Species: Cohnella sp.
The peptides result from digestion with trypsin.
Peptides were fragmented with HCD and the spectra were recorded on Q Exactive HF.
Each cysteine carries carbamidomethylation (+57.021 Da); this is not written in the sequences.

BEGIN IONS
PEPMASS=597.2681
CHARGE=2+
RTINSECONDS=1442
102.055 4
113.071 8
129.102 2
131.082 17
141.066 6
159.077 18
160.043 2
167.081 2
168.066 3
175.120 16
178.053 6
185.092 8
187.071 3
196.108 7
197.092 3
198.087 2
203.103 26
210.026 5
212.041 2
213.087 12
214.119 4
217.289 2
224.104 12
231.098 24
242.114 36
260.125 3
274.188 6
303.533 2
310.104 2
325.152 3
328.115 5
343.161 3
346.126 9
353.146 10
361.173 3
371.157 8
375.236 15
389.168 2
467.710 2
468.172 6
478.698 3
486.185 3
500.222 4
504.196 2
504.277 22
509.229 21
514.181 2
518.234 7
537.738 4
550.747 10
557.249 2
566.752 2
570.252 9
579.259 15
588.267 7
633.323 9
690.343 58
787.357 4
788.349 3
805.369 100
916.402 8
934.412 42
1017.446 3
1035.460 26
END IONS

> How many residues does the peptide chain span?
Peptide length = 11 residues.

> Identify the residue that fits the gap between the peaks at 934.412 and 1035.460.
The match is threonine (T): gap 101.048, residue mass 101.048.

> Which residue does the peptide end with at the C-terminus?
Arginine (R)

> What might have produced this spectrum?
GTTEDGEETVR (confidence 99%)

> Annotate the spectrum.
102.055 [immonium E] | 131.082 [a2] | 141.066 [b2-H2O] | 159.077 [b2] | 175.120 [y1] | 185.092 [int TT-H2O] | 187.071 [int GE] | 203.103 [int TT] | 213.087 [int TE-H2O] | 231.098 [int TE] | 242.114 [b3-H2O] | 260.125 [b3] | 274.188 [y2] | 328.115 [int TED-H2O] | 346.126 [int TED] | 361.173 [a4] | 371.157 [b4-H2O] | 375.236 [y3] | 389.168 [b4] | 467.710 [y8++] | 486.185 [b5-H2O] | 504.196 [b5] | 504.277 [y4] | 509.229 [y9-H2O++] | 518.234 [y9++] | 588.267 [precursor-H2O++] | 633.323 [y5] | 690.343 [y6] | 787.357 [y7-H2O] | 788.349 [y7-NH3] | 805.369 [y7] | 916.402 [y8-H2O] | 934.412 [y8] | 1017.446 [y9-H2O] | 1035.460 [y9]

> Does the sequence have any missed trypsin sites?
There are none.

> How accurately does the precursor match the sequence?
The calculated m/z is 597.2677, so the error is +0.7 ppm.

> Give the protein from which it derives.
Elongation factor G (fusA, A0ABT6T972, Cohnella hashimotonis), residues 289 to 299.